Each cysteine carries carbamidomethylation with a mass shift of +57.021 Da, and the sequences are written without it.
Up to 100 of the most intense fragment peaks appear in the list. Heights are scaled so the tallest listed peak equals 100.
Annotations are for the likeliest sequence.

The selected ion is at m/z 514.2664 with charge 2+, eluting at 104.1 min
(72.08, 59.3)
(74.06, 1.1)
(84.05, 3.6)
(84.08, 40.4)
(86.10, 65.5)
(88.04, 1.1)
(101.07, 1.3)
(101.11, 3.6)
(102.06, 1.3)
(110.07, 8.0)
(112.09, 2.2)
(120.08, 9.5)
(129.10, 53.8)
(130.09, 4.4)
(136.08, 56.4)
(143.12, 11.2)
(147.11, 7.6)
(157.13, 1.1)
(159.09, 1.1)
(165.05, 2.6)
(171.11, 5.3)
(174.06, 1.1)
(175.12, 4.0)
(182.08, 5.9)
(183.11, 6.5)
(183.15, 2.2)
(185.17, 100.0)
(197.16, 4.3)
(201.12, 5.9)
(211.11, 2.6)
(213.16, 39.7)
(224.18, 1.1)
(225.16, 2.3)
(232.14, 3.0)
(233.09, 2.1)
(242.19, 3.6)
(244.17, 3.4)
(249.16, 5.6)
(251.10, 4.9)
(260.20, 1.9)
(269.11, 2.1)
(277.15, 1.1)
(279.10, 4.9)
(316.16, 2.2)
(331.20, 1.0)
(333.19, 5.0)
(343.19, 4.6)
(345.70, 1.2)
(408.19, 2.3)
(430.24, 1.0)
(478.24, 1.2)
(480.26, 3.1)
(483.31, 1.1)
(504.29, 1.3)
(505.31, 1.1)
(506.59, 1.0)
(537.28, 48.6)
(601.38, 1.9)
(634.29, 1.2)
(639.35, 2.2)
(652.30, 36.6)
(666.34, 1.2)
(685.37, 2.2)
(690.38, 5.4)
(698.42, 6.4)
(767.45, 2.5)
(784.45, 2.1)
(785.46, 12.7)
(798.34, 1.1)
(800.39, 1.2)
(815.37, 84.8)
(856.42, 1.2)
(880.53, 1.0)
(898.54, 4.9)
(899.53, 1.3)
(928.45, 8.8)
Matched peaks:
mz,ion
72.08,immonium V
74.06,immonium T
86.10,immonium L/I
112.09,immonium R-NH3
120.08,immonium F
136.08,immonium Y
175.12,y1
185.17,a2
213.16,b2
232.14,y2
249.16,internal LY-CO
251.10,internal YN(deam)-CO
277.15,internal LY
279.10,internal YN(deam)
316.16,y3-NH3
333.19,y3
408.19,y7++
480.26,y4
537.28,y5
634.29,y6-H2O
652.30,y6
798.34,y7-NH3
815.37,y7
928.45,y8
Rank 1: VLYN(deam)GFTGR, 99%
Modifications: deamidation on N4; Monoisotopic mass: 1026.5134 Da; Precursor mass error: +4.7 ppm; Explained intensity: 69%; Taxon: Homo sapiens

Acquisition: Organism(s): Homo sapiens. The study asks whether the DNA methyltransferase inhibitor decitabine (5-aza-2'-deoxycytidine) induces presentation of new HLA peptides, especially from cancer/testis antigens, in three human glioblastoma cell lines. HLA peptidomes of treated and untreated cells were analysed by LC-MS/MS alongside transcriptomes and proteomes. Recorded for this sample: material: glioblastoma cell line cells. The technique used to fragment the peptides was HCD.